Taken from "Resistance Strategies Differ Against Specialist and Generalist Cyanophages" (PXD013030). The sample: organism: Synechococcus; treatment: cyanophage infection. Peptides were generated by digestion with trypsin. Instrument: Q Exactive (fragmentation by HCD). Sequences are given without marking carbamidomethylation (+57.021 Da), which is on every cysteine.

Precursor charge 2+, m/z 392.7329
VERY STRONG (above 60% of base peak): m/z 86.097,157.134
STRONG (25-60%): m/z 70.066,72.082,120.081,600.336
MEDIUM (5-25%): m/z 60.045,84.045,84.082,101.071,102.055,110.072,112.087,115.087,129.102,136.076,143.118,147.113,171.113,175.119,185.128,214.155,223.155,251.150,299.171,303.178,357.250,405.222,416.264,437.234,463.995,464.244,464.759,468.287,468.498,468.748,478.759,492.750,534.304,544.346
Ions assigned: y_1 +K at 147.113 | y_3 +PL at 357.250 | y_5 +DQ at 600.336 | b_2 +AL at 185.128 | y_1-H2O at 129.102 | y_4-NH3 at 468.287 | a_2 at 157.134 | Imm-P at 70.066 | Imm-Q-NH3 at 84.045 | Imm-K-NH3 at 84.082 | Imm-L/I at 86.097 | Imm-Q at 101.071
Likeliest peptide: ALDQPLK
Posterior probability: 85%
Cleavages seen: 3 of 6; Measured neutral mass: 783.451 Da